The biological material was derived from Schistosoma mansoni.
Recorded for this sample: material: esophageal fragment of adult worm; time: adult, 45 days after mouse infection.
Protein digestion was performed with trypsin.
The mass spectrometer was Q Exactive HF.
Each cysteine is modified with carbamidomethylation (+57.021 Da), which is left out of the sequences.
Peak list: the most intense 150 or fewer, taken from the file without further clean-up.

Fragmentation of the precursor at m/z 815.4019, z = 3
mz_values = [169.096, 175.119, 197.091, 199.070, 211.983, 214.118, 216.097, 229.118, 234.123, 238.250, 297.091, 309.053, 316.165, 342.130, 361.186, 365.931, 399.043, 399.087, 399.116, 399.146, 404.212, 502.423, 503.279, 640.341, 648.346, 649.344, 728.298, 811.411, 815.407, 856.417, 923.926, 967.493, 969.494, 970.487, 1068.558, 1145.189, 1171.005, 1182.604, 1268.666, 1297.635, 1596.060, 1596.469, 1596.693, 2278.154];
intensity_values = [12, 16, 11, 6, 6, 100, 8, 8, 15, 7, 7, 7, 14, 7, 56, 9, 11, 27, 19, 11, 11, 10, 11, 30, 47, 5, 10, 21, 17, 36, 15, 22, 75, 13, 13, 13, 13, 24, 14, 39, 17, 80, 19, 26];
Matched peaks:
404.212 y3 +EQK
503.279 y4 +V
640.341 y5 +H
856.417 y7 +SE
969.494 y8 +I
1068.558 y9 +V
1182.604 y10 +N
1297.635 y11 +D
214.118 b2 +VN
361.186 b3 +F
197.091 b2-NH3
216.097 int(NT)
229.118 int(VE)
Likeliest peptide: VNFVETENTLDNVISEHVEQK - 99%
Calculated monoisotopic mass: 2443.1867 Da
Precursor error: -1.2 ppm
Matched intensity: 45%
Precursor neutral mass: 2443.184 Da
Stretches of unproven order: V1-N2, V4-L10, S15-E16, E19-K21